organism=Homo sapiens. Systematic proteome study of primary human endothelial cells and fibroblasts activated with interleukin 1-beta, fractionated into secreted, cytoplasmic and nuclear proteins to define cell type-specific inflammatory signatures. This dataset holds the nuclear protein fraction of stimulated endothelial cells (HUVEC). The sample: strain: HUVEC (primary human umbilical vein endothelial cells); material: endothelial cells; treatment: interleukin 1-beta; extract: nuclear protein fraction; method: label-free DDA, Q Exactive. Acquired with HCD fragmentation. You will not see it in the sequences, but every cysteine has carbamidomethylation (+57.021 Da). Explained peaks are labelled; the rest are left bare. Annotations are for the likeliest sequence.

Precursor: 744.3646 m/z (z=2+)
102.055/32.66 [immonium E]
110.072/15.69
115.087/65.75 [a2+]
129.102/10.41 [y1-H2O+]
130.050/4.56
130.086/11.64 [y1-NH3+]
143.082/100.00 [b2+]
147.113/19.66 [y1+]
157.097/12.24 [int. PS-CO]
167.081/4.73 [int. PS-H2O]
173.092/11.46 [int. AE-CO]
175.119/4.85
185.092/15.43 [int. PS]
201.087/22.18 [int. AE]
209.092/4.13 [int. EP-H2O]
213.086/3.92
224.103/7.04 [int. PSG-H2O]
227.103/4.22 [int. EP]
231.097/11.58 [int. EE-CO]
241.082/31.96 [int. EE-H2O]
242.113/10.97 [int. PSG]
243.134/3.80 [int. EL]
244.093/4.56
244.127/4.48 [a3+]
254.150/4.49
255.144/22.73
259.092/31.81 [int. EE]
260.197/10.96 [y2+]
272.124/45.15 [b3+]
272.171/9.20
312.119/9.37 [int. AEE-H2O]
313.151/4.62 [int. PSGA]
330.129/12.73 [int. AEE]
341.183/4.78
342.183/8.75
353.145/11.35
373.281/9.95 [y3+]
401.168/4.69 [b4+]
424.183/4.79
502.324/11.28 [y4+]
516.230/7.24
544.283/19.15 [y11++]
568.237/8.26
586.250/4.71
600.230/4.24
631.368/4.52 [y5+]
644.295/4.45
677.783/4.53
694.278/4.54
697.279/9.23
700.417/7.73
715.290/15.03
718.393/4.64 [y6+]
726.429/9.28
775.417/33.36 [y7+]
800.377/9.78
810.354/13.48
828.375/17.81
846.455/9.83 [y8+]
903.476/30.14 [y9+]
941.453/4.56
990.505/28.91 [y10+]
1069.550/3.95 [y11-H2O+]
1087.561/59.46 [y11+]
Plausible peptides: {"AAEEPSGAGSEELIK": "99%"}
Mods: none | Calculated monoisotopic mass: 1486.7151 Da | Intensity explained: 76% | Bond coverage: 13 of 14 | Taxon: Homo sapiens | Observed mass: 1486.715 Da | Residues the ladder does not order: none